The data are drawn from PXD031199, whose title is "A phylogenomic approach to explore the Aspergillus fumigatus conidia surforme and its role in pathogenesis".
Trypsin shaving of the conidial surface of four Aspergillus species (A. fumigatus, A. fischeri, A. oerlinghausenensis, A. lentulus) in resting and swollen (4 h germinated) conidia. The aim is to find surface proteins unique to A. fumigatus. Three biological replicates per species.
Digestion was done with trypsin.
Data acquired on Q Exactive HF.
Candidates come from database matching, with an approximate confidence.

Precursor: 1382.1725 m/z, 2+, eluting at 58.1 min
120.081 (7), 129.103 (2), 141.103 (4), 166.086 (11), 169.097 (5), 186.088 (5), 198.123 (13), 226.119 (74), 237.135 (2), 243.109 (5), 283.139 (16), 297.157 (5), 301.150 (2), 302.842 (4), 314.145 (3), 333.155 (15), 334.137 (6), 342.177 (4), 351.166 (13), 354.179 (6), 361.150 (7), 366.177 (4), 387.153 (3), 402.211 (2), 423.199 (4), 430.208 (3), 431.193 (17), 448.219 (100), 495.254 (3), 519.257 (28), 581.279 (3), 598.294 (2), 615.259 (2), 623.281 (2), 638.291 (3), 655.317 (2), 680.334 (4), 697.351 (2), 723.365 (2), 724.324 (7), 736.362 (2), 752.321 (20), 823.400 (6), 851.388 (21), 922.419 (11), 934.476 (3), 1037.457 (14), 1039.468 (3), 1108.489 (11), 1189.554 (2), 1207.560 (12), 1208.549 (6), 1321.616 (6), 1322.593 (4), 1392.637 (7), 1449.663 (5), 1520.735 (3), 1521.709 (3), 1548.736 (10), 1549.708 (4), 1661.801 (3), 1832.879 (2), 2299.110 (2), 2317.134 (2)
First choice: DGVDVEHVADAVNAGVLGNANQVAPQGF
Estimated confidence: almost certain, 99%
Modified residues: none
Elemental formula: C118H183N35O42
Calculated mass: 2762.3260 Da
Mass error: +1.6 ppm
Bonds covered: 17 of 27
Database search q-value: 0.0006
Source protein: Uncharacterized protein (AFUA_4G09310, Q4WPH8)
Neutral mass: 2762.330 Da
Stretches of unproven order: D1-D4, V5-E6, N13-A14, G18-N19, A20-V23, Q26-G27
Marked peaks:
448.219	y4
226.119	internal PQ
519.257	y5
851.388	b8
752.321	b7
431.193	y4-NH3
283.139	internal PQG
333.155	y3-H2O
1037.457	b10
198.123	internal PQ-CO
351.166	y3
1207.560	b12
1108.489	b11
922.419	b9
166.086	y1
1548.736	b16
1392.637	b14
120.081	F immonium
724.324	a7
823.400	a8
334.137	y3-NH3
354.179	internal APQG
1449.663	b15
243.109	internal NQ
169.097	internal AP
186.088	internal NA
297.157	internal APQ
423.199	internal HVAD
342.177	internal NQV
141.103	internal AP-CO
366.177	internal VEH
1661.801	b17
430.208	y4-H2O
314.145	internal ANQ
1520.735	a16
387.153	b4
615.259	b6
2299.110	b24-NH3
1189.554	b12-H2O
237.135	internal HV
1832.879	b19